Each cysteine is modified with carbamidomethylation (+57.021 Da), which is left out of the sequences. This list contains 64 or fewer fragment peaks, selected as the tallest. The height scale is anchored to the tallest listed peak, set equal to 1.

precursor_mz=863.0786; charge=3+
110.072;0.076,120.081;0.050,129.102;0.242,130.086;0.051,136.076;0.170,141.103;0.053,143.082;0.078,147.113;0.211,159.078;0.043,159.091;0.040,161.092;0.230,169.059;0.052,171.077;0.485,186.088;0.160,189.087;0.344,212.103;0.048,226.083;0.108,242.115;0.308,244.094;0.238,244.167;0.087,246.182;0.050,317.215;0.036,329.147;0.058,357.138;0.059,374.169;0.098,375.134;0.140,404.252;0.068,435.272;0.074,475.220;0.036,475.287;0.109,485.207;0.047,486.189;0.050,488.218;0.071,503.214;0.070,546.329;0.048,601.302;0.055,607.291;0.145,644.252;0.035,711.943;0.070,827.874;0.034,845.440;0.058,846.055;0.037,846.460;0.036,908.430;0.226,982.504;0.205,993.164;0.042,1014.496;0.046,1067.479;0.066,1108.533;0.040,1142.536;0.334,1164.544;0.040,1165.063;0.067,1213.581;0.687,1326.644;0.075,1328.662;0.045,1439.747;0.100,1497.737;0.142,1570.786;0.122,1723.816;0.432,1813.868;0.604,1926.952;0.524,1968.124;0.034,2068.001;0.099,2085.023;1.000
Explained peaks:
147.113  y1 +K
246.182  y2 +V
317.215  y3 +A
404.252  y4 +S
475.287  y5 +A
546.329  y6 +A
845.440  y9 +NNA
982.504  y10 +H
1142.536  y11 +C
1213.581  y12 +A
607.291  y12²⁺
1326.644  y13 +I
1439.747  y14 +L
1570.786  y15 +M
1813.868  y17 +NE
1926.952  y18 +I
1014.496  y19²⁺ +T
2085.023  y20 +G
1164.544  y22²⁺ +NE
189.087  b2 +TS
374.169  b4 +AN
503.214  b5 +E
129.102  y1-H2O
130.086  y1-NH3
2068.001  y20-NH3
171.077  b2-H2O
242.115  b3-H2O
357.138  b4-NH3
485.207  b5-H2O
486.189  b5-NH3
644.252  b7-NH3
161.092  a2
143.082  internal-AA
159.078  internal-SA
186.088  internal-AN
226.083  internal-NE-H2O
244.094  internal-NE
375.134  internal-NEM
488.218  internal-INEM
110.072  immonium H
Rank 1: TSANEGTINEMLIACHNNAAASAVK
ID confidence: firm, 99%
Elemental formula: C105H175N33O39S2; Bonds covered: 20 of 24; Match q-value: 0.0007; From protein: peptidylprolyl isomerase (Tb09.211.1350, Q38E20); Taxon: Trypanosoma brucei

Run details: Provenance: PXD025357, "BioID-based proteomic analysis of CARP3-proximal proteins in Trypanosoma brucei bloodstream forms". Biological source: Trypanosoma brucei. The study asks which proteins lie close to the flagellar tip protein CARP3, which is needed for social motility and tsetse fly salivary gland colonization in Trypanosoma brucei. Sample conditions: material: cells; time: bloodstream form. The protein sample was treated with trypsin for digestion. The mass spectrometer was Q Exactive. These are deconvoluted peaks, so an ion of higher charge, the precursor included, can appear at its 1+ m/z.